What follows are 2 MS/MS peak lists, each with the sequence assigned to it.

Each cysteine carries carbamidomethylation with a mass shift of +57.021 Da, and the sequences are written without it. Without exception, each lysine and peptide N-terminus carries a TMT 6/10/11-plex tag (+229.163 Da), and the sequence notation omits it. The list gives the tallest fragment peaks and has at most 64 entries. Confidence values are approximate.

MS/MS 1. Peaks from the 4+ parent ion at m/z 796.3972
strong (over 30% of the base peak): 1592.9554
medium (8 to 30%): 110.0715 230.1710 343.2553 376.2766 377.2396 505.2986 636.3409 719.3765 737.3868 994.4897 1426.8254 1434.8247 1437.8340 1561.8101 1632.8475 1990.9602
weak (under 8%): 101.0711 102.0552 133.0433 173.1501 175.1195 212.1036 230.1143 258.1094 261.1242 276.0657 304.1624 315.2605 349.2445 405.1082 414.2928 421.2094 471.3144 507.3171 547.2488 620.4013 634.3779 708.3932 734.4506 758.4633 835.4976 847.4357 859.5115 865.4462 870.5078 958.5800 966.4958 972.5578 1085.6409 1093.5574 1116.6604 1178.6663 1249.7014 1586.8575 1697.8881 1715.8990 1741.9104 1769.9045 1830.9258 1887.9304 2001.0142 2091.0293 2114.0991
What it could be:
1. FQMTQEVVCDECPNVKLVNEER - 99%
Calculated monoisotopic mass: 3181.5612 Da
Bond coverage: 16 of 21
Observed mass: 3181.560 Da
Fragment annotation:
ion	m/z
imm. Q	101.0711
imm. E	102.0552
imm. C(cam)	133.0433
y1+	175.1195
intact tag	230.1710
y2+	304.1624
a1+	349.2445
b1+	377.2396
int(CDE)	405.1082
b2+	505.2986
y4+	547.2488
b3+	636.3409
b4-H2O+	719.3765
b4+	737.3868
b5-H2O+	847.4357
b5+	865.4462
a6+	966.4958
b6+	994.4897
b7+	1093.5574
y7+	1116.6604
y10+	1426.8254
y11+	1586.8575
y12-H2O+	1697.8881
y12+	1715.8990
y13+	1830.9258
y14+	1990.9602

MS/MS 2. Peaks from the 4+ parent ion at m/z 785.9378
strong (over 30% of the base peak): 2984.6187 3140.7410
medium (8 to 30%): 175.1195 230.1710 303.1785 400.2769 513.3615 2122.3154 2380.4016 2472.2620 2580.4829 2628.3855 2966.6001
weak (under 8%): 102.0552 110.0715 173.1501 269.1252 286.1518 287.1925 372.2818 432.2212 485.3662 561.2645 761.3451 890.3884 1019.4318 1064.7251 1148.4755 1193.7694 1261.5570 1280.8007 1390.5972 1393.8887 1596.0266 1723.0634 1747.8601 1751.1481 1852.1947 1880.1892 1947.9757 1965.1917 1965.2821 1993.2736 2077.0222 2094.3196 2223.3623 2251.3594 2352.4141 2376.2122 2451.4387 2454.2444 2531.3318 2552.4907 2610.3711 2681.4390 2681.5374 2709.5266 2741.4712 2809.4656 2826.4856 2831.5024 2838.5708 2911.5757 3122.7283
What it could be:
1. GILPPKESLKELEEEAEEEQR - 99%
Calculated monoisotopic mass: 3139.7221 Da
Bond coverage: 19 of 20
Observed mass: 3139.722 Da
Fragment annotation:
ion	m/z
imm. E	102.0552
y1+	175.1195
intact tag	230.1710
y2-NH3+	286.1518
b1+	287.1925
y2+	303.1785
a2+	372.2818
b2+	400.2769
y3+	432.2212
a3+	485.3662
b3+	513.3615
y4+	561.2645
y6+	761.3451
y7+	890.3884
y8+	1019.4318
b6+	1064.7251
y9+	1148.4755
b7+	1193.7694
y10+	1261.5570
b8+	1280.8007
y11+	1390.5972
b9+	1393.8887
y12+	1747.8601
b10+	1751.1481
a11+	1852.1947
b11+	1880.1892
y14+	1947.9757
a12+	1965.2821
b12+	1993.2736
y15+	2077.0222
a13+	2094.3196
b13+	2122.3154
a14+	2223.3623
b14+	2251.3594
a15+	2352.4141
b15+	2380.4016
b16+	2451.4387
y17+	2531.3318
a17+	2552.4907
b17+	2580.4829
y18-H2O+	2610.3711
y18+	2628.3855
a18+	2681.5374
b18+	2709.5266
y19+	2741.4712
b19+	2838.5708
p+	3140.7410

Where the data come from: The analysed material came from Homo sapiens. The protein sample was treated with trypsin for digestion. The data come from Q Exactive HF-X. Charge deconvolution was applied to those fragments whose charge was readable.